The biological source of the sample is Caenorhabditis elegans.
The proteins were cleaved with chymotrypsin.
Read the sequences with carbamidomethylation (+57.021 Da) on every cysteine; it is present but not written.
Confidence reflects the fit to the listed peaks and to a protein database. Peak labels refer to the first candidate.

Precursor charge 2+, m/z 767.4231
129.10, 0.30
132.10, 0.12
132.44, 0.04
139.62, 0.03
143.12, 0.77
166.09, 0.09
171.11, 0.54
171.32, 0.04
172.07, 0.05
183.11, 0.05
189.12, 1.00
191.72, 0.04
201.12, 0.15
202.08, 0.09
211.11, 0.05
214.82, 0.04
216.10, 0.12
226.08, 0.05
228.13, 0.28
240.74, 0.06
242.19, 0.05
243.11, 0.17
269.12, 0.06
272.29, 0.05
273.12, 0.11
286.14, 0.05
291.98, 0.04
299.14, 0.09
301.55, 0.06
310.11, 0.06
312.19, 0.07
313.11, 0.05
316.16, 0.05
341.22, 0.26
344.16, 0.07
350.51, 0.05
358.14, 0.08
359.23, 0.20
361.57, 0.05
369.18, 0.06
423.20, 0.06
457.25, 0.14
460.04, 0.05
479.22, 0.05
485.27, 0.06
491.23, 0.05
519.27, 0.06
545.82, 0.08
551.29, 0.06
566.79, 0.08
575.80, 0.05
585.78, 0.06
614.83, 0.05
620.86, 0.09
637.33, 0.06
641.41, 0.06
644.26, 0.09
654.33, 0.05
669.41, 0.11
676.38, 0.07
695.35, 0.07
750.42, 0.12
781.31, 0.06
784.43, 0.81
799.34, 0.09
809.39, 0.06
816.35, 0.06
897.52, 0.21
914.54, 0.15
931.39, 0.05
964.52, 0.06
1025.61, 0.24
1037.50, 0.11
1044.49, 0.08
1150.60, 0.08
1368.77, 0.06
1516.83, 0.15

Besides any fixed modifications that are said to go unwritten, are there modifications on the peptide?
No.

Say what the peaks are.
166.09 y1 | 243.11 int(NGA) | 273.12 int(TNG) | 286.14 int(GDL) | 344.16 int(TNGA) | 457.25 b4 | 491.23 y5-18 | 620.86 b11^2 | 637.33 y6 | 641.41 a6 | 669.41 b6 | 676.38 b13-17^2 | 750.42 y7 | 784.43 b7 | 897.52 b8 | 964.52 y9 | 1025.61 b9 | 1368.77 b13

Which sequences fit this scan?
KRGDLVDIKTNGAF [confident, 99%]

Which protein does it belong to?
Large ribosomal subunit protein eL21 (rpl-21, P34334), residues 35 to 48.

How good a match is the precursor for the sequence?
By calculation the m/z is 767.4228, which means an error of +0.4 ppm.